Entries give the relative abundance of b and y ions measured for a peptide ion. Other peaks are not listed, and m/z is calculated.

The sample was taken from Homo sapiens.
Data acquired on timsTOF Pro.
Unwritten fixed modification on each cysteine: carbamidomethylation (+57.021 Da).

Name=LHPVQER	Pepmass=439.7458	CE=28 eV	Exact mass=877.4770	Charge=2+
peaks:
(251.150 : 301) (b2)
(432.220 : 403) (y3)
(531.289 : 275) (y4)
(628.341 : 999) (y5)
(765.400 : 464) (y6)

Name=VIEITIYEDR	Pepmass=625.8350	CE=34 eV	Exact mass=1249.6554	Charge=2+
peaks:
(213.160 : 792) (b2)
(582.252 : 827) (y4)
(695.336 : 517) (y5)
(796.384 : 896) (y6)
(909.468 : 999) (y7)
(1038.510 : 792) (y8)

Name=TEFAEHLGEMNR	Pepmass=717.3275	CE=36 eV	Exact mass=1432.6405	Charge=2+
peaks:
(231.098 : 942) (b2)
(289.162 : 510) (y2)
(378.166 : 383) (b3)
(449.203 : 475) (b4)
(578.246 : 758) (b5)
(606.266 : 744) (y5)
(715.305 : 517) (b6)
(719.350 : 694) (y6)
(828.389 : 921) (b7)
(856.409 : 432) (y7)
(885.410 : 999) (b8)
(985.452 : 347) (y8)
(1056.489 : 652) (y9)

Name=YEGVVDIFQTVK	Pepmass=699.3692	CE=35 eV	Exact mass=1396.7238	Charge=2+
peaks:
(293.113 : 497) (b2)
(347.229 : 333) (y3)
(350.135 : 999) (b3)
(475.287 : 347) (y4)
(548.271 : 408) (b5)
(622.356 : 615) (y5)
(663.298 : 375) (b6)
(735.440 : 441) (y6)
(850.467 : 249) (y7)
(949.535 : 474) (y8)
(1105.625 : 352) (y10)
(1234.668 : 328) (y11)

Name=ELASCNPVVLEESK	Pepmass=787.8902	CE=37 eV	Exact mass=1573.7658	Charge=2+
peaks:
(234.145 : 801) (y2)
(401.203 : 553) (b4)
(492.230 : 875) (y4)
(561.234 : 999) (b5)
(605.314 : 850) (y5)
(675.277 : 371) (b6)
(704.383 : 570) (y6)
(772.329 : 396) (b7)
(871.398 : 223) (b8)
(900.504 : 446) (y8)
(970.466 : 190) (b9)
(1014.547 : 660) (y9)
(1174.577 : 438) (y10)
(1261.609 : 652) (y11)
(1332.646 : 702) (y12)